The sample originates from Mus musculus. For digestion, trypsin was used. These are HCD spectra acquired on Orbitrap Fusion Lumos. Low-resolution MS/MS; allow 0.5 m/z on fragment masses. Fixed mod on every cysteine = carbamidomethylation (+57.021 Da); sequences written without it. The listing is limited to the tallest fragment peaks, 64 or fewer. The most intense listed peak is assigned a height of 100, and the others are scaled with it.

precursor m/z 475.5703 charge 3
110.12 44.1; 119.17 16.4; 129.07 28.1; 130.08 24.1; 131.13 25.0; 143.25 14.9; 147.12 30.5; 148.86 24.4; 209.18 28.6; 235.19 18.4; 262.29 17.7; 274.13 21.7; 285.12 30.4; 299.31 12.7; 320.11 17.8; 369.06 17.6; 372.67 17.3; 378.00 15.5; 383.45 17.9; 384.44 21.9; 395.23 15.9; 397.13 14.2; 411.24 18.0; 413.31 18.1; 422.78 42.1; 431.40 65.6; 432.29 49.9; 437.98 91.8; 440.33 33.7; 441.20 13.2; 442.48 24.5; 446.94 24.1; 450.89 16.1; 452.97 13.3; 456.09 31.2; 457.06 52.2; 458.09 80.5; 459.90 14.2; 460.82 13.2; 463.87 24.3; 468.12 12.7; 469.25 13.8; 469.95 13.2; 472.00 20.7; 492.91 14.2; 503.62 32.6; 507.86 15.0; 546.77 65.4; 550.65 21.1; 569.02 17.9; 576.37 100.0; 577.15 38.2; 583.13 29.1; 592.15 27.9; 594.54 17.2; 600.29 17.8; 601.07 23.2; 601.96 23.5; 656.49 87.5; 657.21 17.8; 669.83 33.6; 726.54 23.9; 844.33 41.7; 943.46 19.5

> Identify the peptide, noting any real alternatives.
ICHAVSTSHGLDK, probability 99%

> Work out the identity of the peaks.
imm. H = 110.12, y1 = 147.12, y2 = 262.29, b2 = 274.13, b3 = 411.24, y8²⁺ = 422.78, y12³⁺ = 437.98, precursor-H2O³⁺ = 469.95, y10²⁺ = 507.86, y11²⁺ = 576.37, y12²⁺ or y6 = 656.49, y8 = 844.33, y9 = 943.46

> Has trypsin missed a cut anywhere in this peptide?
Zero missed sites.

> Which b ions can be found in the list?
b2 and b3.